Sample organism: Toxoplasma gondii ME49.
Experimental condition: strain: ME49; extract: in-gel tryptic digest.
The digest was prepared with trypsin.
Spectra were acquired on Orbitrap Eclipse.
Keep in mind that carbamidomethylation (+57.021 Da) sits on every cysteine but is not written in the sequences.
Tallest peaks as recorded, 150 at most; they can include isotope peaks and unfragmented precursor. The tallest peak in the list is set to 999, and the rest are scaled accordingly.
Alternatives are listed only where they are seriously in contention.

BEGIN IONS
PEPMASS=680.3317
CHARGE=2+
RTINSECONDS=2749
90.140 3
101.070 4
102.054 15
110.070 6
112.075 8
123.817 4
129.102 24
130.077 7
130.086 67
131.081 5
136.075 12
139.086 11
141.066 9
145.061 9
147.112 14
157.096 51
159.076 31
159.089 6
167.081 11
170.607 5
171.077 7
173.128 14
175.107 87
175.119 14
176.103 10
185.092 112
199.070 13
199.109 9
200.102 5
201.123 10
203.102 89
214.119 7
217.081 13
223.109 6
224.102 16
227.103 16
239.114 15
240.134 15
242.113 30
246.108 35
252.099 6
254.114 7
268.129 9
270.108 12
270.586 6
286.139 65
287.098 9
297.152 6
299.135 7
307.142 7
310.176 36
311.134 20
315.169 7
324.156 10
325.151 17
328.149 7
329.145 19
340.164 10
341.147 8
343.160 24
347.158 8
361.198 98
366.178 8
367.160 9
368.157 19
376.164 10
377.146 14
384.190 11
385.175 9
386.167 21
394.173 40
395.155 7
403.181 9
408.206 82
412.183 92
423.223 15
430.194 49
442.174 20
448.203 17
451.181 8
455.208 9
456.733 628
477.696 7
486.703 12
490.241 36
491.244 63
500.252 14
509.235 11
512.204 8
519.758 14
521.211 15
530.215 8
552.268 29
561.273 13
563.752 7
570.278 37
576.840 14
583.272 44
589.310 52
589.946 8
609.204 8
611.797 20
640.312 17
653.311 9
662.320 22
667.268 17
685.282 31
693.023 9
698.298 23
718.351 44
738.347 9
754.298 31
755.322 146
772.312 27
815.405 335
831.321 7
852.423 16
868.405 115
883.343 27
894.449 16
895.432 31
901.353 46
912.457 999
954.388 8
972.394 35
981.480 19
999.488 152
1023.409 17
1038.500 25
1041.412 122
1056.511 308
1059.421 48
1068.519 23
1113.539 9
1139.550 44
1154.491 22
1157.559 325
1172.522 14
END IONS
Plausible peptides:
* TTTGSPPEVEWR	99%
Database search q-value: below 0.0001
Precursor neutral mass: 1358.649 Da
Order not shown by the fragments: none
Identified fragments: imm(E) at 102.05 | int(TG-28) at 131.08 | int(TG-18) at 141.07 | int(GS) at 145.06 | int(TG) at 159.08 | imm(W) at 159.09 | a2 at 175.11 | y1 at 175.12 | b2-18 at 185.09 | int(PE-28) at 199.11 | b2 at 203.10 | int(GSP-18) at 224.10 | int(PE) at 227.10 | int(GSP) at 242.11 | int(TGS) at 246.11 | b3-18 at 286.14 | int(PPE) at 324.16 | b4-18 at 343.16 | int(TTGS) at 347.16 | y2 at 361.20 | y6^2+ at 408.21 | int(PPEV) at 423.22 | b5-18 at 430.19 | b5 at 448.20 | y7^2+ at 456.73 | y3 at 490.24 | y8-18^2+ at 491.24 | y8^2+ at 500.25 | y9-18^2+ at 519.76 | int(PPEVE) at 552.27 | y10-18^2+ at 570.28 | y4 at 589.31 | y5 at 718.35 | int(PPEVEW) at 738.35 | y6 at 815.41 | y7-18 at 894.45 | y7-17 at 895.43 | y7 at 912.46 | y8-18 at 981.48 | y8 at 999.49 | y9-18 at 1038.50 | y9 at 1056.51 | y10-18 at 1139.55 | y10 at 1157.56